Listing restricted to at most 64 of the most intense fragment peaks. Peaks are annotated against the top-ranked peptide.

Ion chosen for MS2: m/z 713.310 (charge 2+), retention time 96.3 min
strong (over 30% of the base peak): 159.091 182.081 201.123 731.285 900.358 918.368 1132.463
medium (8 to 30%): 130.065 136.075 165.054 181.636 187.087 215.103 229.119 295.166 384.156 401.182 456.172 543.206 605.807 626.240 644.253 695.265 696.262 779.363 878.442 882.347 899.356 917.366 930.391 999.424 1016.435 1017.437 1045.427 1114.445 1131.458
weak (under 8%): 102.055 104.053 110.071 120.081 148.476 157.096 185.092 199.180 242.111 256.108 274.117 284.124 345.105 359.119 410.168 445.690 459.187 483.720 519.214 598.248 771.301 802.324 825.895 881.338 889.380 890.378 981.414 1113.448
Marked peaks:
y1	182.081
y2	295.166
b2	185.092
b3	242.111
b6	543.206
b7	644.253
b8	731.285
b9	917.366
b10	1016.435
b11	1131.458
b5-18	410.168
b7-18	626.240
b9-18	899.356
b11-18	1113.448
a2	157.096
int(PGE)	284.124
int(GEGD)	359.119
int(WVD)	401.182
int(PGEGD)	456.172
imm. E	102.055
imm. Y	136.075
imm. W	159.091
Candidate peptides: {"SPGEGDTSWVDIY": "99%"}
Modifications: none | Elemental formula: C63H88N14O24 | Monoisotopic mass: 1424.6096 Da | Backbone bonds with an ion: 9 of 12 | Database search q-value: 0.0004

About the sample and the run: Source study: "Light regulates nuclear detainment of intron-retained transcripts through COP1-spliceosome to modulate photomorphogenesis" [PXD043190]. The sample was sourced from Arabidopsis thaliana. Recorded for this sample: genotype: DCS2 overexpression (YFP tag); treatment: immunoprecipitation bait DCS2 (YFP tag). Digestion: trypsin. The peptide ions were fragmented by HCD; the mass spectrometer was Orbitrap Fusion.